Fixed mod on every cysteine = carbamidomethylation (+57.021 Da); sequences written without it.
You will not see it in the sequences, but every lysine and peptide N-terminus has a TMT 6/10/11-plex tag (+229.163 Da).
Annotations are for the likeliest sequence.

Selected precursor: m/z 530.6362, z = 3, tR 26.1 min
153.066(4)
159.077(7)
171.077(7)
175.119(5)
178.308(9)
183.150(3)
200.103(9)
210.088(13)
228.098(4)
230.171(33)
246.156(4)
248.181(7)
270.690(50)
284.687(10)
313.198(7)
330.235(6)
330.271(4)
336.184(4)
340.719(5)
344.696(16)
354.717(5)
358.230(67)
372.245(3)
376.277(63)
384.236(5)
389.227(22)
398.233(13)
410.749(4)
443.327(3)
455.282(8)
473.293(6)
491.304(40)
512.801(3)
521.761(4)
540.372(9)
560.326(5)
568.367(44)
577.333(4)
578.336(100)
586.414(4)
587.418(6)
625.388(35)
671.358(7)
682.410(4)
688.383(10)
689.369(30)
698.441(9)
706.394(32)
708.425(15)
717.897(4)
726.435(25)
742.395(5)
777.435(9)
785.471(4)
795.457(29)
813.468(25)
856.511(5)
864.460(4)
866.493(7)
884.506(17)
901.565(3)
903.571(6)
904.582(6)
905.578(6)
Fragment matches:
376.277 y1
491.304 y2
246.156 y2^2
578.336 y3
706.394 y4
777.435 y5
864.460 y6
358.230 b1
455.282 b2
568.367 b3
625.388 b4
726.435 b5
813.468 b6
884.506 b7
473.293 y2-H2O
560.326 y3-H2O
688.383 y4-H2O
689.369 y4-NH3
344.696 y4-H2O^2
708.425 b5-H2O
795.457 b6-H2O
866.493 b7-H2O
330.235 a1
540.372 a3
698.441 a5
785.471 a6
856.511 a7
159.077 internal GT
200.103 internal AQ
230.171 intact tag
Peptide candidates:
1. QPIGTSAQSDK: almost certain, 99%
Modifications: only the fixed ones
Calculated monoisotopic mass: 1588.8826 Da
Error: +2.6 ppm
Explained intensity: 73%
Backbone bonds with an ion: 10 of 10
Observed mass: 1588.887 Da

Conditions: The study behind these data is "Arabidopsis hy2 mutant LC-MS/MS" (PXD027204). organism=Arabidopsis thaliana. Sample conditions: strain: Col-4; material: seedlings; genotype: wild type; medium: half-strength Murashige and Skoog, 1% sucrose, agar; fraction: 5. For digestion, trypsin was used. The mass spectrometer used was Orbitrap Fusion Lumos, with HCD as the fragmentation method.